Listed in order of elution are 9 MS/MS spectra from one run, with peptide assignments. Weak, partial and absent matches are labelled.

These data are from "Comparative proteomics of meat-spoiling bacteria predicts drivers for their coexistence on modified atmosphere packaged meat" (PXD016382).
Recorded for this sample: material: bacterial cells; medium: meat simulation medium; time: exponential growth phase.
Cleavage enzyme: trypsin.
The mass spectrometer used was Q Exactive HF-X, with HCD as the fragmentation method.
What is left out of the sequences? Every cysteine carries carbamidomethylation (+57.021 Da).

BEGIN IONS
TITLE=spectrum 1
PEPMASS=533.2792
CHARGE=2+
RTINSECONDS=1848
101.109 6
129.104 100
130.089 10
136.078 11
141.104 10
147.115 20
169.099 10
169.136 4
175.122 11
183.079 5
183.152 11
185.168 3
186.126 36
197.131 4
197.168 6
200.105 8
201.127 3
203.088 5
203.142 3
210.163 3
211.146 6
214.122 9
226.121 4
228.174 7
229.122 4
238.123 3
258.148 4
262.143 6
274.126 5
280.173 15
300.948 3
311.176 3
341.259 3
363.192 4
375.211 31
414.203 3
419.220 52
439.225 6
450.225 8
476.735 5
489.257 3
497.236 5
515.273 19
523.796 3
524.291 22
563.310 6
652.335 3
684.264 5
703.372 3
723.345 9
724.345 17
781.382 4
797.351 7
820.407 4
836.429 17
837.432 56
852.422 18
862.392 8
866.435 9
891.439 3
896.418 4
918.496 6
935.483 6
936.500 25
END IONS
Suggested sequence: EVIHFYEK at M+1 - low; else IDYDEVRR - very low
Marked peaks (best match): y1 (147.115), y3 (439.225), y5 (723.345), y6 (836.429), y7 (935.483), b2 (229.122), y1-H2O (129.104), y1-NH3 (130.089), y2-H2O (258.148), y7-NH3 (918.496), a2 (201.127), immonium K (101.109), immonium Y (136.078), y5 13C (724.345), y6 13C (837.432)

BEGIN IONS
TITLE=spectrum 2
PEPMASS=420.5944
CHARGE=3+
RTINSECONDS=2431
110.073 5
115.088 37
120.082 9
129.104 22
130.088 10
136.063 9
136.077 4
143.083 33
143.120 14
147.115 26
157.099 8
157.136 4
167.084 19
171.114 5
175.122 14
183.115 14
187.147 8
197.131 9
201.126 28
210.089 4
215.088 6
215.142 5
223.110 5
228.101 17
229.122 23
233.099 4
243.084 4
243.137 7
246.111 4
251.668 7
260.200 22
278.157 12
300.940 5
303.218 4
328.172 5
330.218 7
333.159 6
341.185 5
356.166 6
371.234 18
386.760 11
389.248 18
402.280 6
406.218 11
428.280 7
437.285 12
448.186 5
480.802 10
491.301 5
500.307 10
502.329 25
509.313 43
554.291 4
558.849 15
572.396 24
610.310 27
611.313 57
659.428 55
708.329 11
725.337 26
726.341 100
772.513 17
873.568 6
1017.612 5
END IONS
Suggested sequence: AAVGSTLSGIVKR at M+1 - high
Marked peaks: y1 (175.122), y2 (303.218), y5 (572.396), y6 (659.428), y6^2+ (330.218), y7 (772.513), y7^2+ (386.760), y8 (873.568), y8^2+ (437.285), y9^2+ (480.802), y10 (1017.612), y10^2+ (509.313), y11^2+ (558.849), b2 (143.083), y8-H2O^2+ (428.280), y10-H2O^2+ (500.307), a2 (115.088), int GST-H2O (228.101), int GST (246.111), int LSGI (371.234)

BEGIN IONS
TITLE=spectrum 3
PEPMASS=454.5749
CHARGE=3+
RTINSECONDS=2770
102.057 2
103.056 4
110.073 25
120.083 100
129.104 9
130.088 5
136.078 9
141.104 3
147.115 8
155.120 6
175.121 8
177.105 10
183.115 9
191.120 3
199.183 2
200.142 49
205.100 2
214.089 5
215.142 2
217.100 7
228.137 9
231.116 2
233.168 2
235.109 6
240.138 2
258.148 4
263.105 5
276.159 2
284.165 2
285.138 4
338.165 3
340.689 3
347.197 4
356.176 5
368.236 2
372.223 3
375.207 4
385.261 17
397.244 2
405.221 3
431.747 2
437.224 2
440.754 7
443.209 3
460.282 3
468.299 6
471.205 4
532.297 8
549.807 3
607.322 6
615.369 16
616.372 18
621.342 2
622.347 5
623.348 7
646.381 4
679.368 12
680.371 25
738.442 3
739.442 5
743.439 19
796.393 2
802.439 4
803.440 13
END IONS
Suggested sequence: FDAFHPSVLAEK at M+1 - high
Marked peaks: y1 (147.115), y2 (276.159), y3 (347.197), y4 (460.282), y6 (646.381), y7 (743.439), y7^2+ (372.223), y8^2+ (440.754), y10^2+ (549.807), y11^2+ (607.322), b2 (263.105), y1-H2O (129.104), y1-NH3 (130.088), y2-H2O (258.148), y8-H2O^2+ (431.747), a2 (235.109), int PSV (284.165), int AFH (356.176), int DAFH (471.205), immonium E (102.057), immonium H (110.073), immonium F (120.083)

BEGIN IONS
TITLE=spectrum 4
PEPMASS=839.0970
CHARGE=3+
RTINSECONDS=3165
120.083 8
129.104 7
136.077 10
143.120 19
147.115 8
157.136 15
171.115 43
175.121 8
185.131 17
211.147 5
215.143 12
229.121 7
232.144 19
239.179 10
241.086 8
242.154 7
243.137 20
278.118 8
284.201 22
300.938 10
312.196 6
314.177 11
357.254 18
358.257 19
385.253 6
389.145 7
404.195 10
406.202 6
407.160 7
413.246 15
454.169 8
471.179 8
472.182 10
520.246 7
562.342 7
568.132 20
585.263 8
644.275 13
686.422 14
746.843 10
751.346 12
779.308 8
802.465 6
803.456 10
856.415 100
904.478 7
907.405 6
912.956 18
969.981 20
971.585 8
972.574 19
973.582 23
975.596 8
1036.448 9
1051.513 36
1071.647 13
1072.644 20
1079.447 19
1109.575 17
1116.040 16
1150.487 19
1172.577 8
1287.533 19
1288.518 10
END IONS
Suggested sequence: VALEYNLPITLHAGECGCAGNVR at M+1 - high
Marked peaks: y1 (175.121), y10 (1079.447), y11 (1150.487), y12^2+ (644.275), y14^2+ (751.346), y16^2+ (856.415), y17^2+ (912.956), y18^2+ (969.981), y19^2+ (1051.513), y20^2+ (1116.040), y21^2+ (1172.577), b2 (171.115), b3 (284.201), b4 (413.246), a2 (143.120), a4 (385.253), int AL-CO (157.136), int AL (185.131), int LP (211.147), int IT (215.143), int LE (243.137), int YN (278.118), int PIT (312.196), int ALE (314.177), int LEY (406.202), int EYN (407.160), int LEYN (520.246), int PITLH (562.342), immonium Y (136.077)

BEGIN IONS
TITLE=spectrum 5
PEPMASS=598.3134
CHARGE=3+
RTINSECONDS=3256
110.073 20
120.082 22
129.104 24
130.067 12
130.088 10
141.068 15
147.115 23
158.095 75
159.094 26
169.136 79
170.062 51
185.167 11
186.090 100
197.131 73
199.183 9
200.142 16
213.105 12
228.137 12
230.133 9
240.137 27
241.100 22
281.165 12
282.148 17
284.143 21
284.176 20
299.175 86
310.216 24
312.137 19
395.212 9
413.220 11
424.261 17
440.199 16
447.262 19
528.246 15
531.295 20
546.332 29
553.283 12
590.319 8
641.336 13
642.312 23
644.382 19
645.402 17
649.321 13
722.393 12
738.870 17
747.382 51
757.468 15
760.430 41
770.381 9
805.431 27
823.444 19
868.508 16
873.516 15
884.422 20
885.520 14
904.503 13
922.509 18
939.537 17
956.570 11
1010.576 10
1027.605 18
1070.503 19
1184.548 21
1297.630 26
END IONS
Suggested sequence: NAIPVLNWNELDEHK at M+1 - high
Marked peaks: y1 (147.115), y2 (284.176), y3 (413.220), y4 (528.246), y5 (641.336), y6 (770.381), y7 (884.422), y8 (1070.503), y9 (1184.548), y10 (1297.630), y10^2+ (649.321), y12^2+ (747.382), b2 (186.090), b3 (299.175), y1-H2O (129.104), y1-NH3 (130.088), y3-H2O (395.212), y12-NH3^2+ (738.870), b3-H2O (281.165), b3-NH3 (282.148), a2 (158.095), int PV-CO (169.136), int PV (197.131), int LN-CO (200.142), int LN (228.137), int IPV (310.216), int PVLN (424.261), immonium H (110.073), immonium W (159.094)

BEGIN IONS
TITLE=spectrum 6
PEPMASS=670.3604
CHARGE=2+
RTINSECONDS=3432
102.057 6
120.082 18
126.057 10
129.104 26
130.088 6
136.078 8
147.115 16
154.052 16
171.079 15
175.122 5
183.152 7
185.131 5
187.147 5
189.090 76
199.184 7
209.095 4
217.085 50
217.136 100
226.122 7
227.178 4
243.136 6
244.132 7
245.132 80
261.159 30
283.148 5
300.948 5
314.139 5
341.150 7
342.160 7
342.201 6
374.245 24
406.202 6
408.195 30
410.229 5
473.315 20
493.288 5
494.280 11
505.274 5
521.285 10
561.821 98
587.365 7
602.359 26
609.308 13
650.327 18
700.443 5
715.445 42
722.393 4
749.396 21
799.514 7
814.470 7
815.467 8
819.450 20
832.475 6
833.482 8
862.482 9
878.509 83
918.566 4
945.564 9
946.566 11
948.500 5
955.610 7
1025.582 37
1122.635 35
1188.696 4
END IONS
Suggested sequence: SEPFYLEVLNK at M+1 - high
Marked peaks: y1 (147.115), y2 (261.159), y3 (374.245), y4 (473.315), y5 (602.359), y6 (715.445), y7 (878.509), y8 (1025.582), y9 (1122.635), y9^2+ (561.821), b2 (217.085), b3 (314.139), y1-H2O (129.104), y1-NH3 (130.088), y2-NH3 (244.132), a2 (189.090), int PF-CO (217.136), int LE (243.136), int PF (245.132), int YLE (406.202), int PFY (408.195), int YLEV (505.274), int PFYL (521.285), int PFYLE (650.327), int PFYLEV (749.396), immonium E (102.057), immonium F (120.082), immonium Y (136.078)

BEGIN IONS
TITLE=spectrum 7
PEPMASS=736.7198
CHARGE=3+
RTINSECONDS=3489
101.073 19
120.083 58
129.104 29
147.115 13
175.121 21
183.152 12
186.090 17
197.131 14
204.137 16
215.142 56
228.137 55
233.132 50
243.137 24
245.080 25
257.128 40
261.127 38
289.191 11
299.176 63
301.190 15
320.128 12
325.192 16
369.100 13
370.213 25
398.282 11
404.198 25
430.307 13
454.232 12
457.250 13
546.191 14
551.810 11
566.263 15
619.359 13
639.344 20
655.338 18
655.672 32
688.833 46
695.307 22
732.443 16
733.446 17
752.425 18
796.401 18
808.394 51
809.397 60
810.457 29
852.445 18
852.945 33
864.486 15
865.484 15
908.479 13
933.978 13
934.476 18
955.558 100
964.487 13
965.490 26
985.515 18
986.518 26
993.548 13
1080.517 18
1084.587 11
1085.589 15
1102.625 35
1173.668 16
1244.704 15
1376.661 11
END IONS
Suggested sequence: ELPYLTLPHEM(+15.99)NPFLGYR at M+2 - medium
Marked peaks: y1 (175.121), y6 (752.425), y11 (1376.661), y11^2+ (688.833), y14^2+ (852.445), y15^2+ (933.978), y16^3+ (655.338), b2 (243.137), a2 (215.142), immonium F (120.083), y16^3+ 13C (655.672), y14^2+ 13C (852.945), y15^2+ 13C (934.476)

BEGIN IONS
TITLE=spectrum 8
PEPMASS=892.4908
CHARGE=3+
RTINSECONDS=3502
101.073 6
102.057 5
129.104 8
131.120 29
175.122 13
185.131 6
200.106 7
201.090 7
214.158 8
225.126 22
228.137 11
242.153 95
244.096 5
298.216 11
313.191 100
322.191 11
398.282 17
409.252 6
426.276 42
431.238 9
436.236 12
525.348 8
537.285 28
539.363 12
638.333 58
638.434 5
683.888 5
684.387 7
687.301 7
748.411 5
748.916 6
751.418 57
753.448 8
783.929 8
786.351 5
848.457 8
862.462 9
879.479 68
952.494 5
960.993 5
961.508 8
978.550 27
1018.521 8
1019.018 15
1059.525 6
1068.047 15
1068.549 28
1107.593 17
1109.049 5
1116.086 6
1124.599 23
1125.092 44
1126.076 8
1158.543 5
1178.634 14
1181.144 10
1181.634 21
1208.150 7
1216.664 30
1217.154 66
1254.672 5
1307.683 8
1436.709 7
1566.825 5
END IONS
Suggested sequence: IQAIIVDQLDKEEAEVQLTTNFR at M+2 - high
Marked peaks: y1 (175.122), y2 (322.191), y3 (436.236), y4 (537.285), y5 (638.333), y6 (751.418), y7 (879.479), y8 (978.550), y9 (1107.593), y10 (1178.634), y11 (1307.683), y12 (1436.709), y16^2+ (960.993), y17^2+ (1018.521), y18^2+ (1068.047), y19^2+ (1124.599), y20^2+ (1181.144), y21^2+ (1216.664), b2 (242.153), b3 (313.191), b4 (426.276), b5 (539.363), b6 (638.434), b12^2+ (683.888), b13^2+ (748.411), b14^2+ (783.929), b15^2+ (848.457), y7-NH3 (862.462), y7-H2O^2+ (431.238), y8-NH3 (961.508), y16-NH3^2+ (952.494), y18-NH3^2+ (1059.525), y19-NH3^2+ (1116.086), y21-NH3^2+ (1208.150), b2-NH3 (225.126), b4-NH3 (409.252), a2 (214.158), a4 (398.282), int AI (185.131), int QA (200.106), int EA (201.090), int VQ (228.137), int DQ (244.096), int AII (298.216), immonium Q (101.073), immonium E (102.057), b12^2+ 13C (684.387), b13^2+ 13C (748.916), y17^2+ 13C (1019.018), y18^2+ 13C (1068.549), y19^2+ 13C (1125.092)

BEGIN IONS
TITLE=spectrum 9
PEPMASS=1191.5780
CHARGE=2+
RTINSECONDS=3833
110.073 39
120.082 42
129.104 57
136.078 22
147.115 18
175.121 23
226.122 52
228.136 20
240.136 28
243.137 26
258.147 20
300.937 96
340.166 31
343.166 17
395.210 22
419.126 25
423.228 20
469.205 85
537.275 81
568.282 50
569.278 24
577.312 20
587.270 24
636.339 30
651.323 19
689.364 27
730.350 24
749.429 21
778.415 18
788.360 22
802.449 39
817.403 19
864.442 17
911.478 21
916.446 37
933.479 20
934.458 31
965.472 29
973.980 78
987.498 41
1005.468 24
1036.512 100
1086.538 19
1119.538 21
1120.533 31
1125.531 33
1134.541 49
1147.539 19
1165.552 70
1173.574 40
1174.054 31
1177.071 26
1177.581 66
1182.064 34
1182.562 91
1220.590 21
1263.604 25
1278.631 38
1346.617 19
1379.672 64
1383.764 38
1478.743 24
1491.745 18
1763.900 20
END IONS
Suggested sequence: EAGFDVTGLDLSENMLSLANER at M+1 - medium; else EAGFDVTGLDLSEN(+0.98)MLSLANER - very low
Marked peaks (best match): y1 (175.121), y6 (689.364), y7 (802.449), y8 (933.479), y11 (1263.604), y13 (1491.745), b10 (1005.468), y8-NH3 (916.446), parent-H2O^2+ (1182.064), parent-NH3^2+ (1182.562), immonium F (120.082)